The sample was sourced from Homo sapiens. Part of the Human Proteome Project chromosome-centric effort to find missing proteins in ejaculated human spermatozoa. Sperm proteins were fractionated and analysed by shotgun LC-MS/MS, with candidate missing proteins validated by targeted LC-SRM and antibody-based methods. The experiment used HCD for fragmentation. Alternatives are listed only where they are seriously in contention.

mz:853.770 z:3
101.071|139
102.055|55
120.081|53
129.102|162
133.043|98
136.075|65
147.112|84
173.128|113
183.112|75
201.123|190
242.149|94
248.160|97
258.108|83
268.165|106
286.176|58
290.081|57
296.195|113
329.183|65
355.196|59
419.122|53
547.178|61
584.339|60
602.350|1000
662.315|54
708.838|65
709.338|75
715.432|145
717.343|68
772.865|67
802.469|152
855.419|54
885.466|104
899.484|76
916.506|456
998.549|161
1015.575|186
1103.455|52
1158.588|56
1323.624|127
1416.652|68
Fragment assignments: 147.112 [y1 +K], 248.160 [y2 +T], 602.350 [y6], 715.432 [y7 +L], 802.469 [y8 +S], 916.506 [y9 +N], 1015.575 [y10 +V], 201.123 [b2 +IS], 885.466 [b8], 998.549 [b9 +I], 1158.588 [b10 +C[Carbamidomethyl]], 1416.652 [b12 +EE], 708.838 [b12^2], 772.865 [b13^2 +Q], 129.102 [y1-H2O], 584.339 [y6-H2O], 899.484 [y9-NH3], 183.112 [b2-H2O], 296.195 [b3-H2O], 173.128 [a2], 242.149 [internal LQ], 258.108 [internal QE], 268.165 [internal LPG], 290.081 [internal C[Carbamidomethyl]E], 329.183 [internal SLQ], 355.196 [internal SLPG], 419.122 [internal C[Carbamidomethyl]EE], 547.178 [internal C[Carbamidomethyl]EEQ], 101.071 [imm Q], 102.055 [imm E], 133.043 [imm C(cam)], 709.338 [b12^2+i]
Ranking: {"ISLQEAKDIC[Carbamidomethyl]EEQVNSLPGSITK": 0.99}
Mods: carbamidomethylation on C10 | Chemical formula: C108H183N29O40S | Calculated mass: 2558.2898 Da | Protein match: Complement C3 (C3, P01024) | Protein positions: 1149-1171 | Taxon: Homo sapiens | Observed mass: 2558.288 Da | Order not shown by the fragments: I1-S2, L3-D8, P18-I21